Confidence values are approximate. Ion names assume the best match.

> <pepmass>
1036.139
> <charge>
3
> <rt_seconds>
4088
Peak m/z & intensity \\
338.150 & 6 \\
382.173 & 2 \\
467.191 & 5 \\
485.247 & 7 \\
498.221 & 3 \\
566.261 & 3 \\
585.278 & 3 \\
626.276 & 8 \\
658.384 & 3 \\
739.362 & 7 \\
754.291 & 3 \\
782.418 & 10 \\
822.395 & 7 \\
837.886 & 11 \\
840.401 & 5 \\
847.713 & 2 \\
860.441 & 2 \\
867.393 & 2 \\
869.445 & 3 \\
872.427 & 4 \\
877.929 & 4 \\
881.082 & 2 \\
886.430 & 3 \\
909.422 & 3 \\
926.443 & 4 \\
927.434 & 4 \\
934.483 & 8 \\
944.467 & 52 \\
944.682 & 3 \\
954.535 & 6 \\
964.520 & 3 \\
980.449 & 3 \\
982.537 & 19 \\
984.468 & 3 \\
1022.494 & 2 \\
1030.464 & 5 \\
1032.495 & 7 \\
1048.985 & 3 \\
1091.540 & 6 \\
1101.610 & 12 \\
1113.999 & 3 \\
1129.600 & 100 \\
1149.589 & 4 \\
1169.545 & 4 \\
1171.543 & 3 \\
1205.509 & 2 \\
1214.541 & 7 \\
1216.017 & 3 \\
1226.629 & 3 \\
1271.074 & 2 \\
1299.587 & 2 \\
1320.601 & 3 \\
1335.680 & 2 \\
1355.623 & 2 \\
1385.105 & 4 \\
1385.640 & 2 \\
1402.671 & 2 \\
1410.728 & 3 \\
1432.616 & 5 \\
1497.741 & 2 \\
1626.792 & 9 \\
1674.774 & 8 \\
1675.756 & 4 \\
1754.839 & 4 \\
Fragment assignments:
  658.384 y5
  860.441 y7 +SD
  1032.495 y9 +GD
  1169.545 y10 +H
  585.278 y10++
  1674.774 y15
  837.886 y15++
  980.449 y18++ +GID
  1048.985 y19++ +H
  1214.541 y22++ +SDE
  1271.074 y23++ +I
  1320.601 y24++ +V
  338.150 b2 +FW(+3.99)
  467.191 b3 +E
  566.261 b4 +V
  1432.616 b12
  1205.509 y22-H2O++
  1299.587 b11-H2O
  1216.017 b22-H2O++
  1030.464 p-NH3+++
Interpretation: FW(+3.99)EVISDEHGIDPTGSYHGDSDLQLER
How sure: possible, 40%
Precursor neutral mass: 3105.395 Da

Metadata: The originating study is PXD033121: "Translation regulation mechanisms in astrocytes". The sample originates from Mus musculus. The digesting enzyme was trypsin. Mass spectrometer Q Exactive HF, fragmentation HCD.